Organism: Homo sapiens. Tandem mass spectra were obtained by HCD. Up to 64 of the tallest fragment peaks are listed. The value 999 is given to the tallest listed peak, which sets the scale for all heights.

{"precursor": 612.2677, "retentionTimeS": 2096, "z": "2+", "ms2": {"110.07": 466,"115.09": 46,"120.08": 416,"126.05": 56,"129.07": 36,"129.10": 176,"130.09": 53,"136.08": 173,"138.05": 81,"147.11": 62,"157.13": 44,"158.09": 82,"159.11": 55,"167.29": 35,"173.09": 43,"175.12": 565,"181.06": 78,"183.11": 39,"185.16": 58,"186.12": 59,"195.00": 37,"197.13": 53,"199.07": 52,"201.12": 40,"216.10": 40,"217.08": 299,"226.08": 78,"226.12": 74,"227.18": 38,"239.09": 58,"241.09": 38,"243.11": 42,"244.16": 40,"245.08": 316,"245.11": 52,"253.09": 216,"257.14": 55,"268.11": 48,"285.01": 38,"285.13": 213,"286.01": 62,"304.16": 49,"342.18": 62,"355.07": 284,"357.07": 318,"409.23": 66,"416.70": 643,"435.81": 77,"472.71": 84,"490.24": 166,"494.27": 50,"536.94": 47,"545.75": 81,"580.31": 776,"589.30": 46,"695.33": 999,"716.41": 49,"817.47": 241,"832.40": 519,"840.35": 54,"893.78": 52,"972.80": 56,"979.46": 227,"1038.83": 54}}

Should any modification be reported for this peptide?
The answer is no.

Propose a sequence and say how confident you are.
{"DEFHDYLER": 0.99}

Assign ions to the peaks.
imm(H) 110.07
imm(F) 120.08
imm(Y) 136.08
y1-NH3 158.09
y1 175.12
a2 217.08
b2 245.08
int. HD 253.09
int. FH 285.13
y2 304.16
y6++ 416.70
y7++ 490.24
y8-H2O++ 545.75
y4 580.31
y5 695.33
y6 832.40
y7 979.46